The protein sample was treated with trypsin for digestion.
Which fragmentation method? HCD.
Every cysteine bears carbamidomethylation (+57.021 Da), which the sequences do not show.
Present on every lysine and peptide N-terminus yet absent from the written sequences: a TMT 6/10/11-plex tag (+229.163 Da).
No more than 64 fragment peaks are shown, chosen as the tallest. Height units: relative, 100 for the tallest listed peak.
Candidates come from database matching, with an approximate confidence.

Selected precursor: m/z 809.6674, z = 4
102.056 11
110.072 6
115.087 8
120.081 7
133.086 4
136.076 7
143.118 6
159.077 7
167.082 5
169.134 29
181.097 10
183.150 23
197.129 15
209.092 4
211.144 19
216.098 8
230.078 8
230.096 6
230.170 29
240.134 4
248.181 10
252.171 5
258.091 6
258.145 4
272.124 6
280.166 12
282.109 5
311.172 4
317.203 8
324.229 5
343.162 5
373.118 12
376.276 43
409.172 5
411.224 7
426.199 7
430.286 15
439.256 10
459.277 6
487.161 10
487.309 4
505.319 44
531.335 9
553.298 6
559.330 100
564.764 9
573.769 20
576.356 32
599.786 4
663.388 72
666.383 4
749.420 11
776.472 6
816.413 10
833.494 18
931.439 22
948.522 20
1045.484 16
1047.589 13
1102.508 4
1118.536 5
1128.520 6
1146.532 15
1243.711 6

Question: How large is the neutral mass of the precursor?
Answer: With 1.00728 as the proton mass, (m/z − 1.00728) × 4 = 3234.640 Da.

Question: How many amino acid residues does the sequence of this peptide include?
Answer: The peptide is 25 residues long.

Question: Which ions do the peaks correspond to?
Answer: 102.056 imm(E), 159.077 SA internal, 169.134 PV-CO internal, 183.150 PI-CO internal, 197.129 PV internal, 211.144 PI internal, 216.098 NT internal, 230.078 DN internal, 230.096 PC-CO internal, 230.170 cleaved tag, 240.134 GIS-H2O internal, 258.091 PC internal, 258.145 GIS internal, 272.124 VDG internal, 280.166 y3-NH3 2+, 317.203 b1, 324.229 PII internal, 343.162 IDN internal, 373.118 PCD internal, 376.276 y1, 411.224 PVVD internal, 430.286 b2, 439.256 PIID internal, 487.161 PCDN internal, 487.309 y2-H2O, 505.319 y2, 531.335 a3, 553.298 PIIDN internal, 559.330 b3, 576.356 y3, 663.388 y4, 666.383 PIIDNI internal, 776.472 y5, 816.413 b5, 833.494 y6, 931.439 b6, 948.522 y7, 1045.484 b7, 1047.589 y8, 1118.536 a8, 1128.520 b8-H2O, 1146.532 b8, 1243.711 y10

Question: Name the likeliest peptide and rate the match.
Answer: {"SLEPCDNTPIIDNIT(ph)PVVDGISAEK": "98%"}

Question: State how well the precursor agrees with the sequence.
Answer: Theory gives m/z 809.6607; the error is then +8.3 ppm.

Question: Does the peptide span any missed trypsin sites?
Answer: None.

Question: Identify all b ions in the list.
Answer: b1, b2, b3, b5, b6, b7 and b8.

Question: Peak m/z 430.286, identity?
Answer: m/z 430.286 is identified as b2, representing the first 2 residues (SL), charge 1+.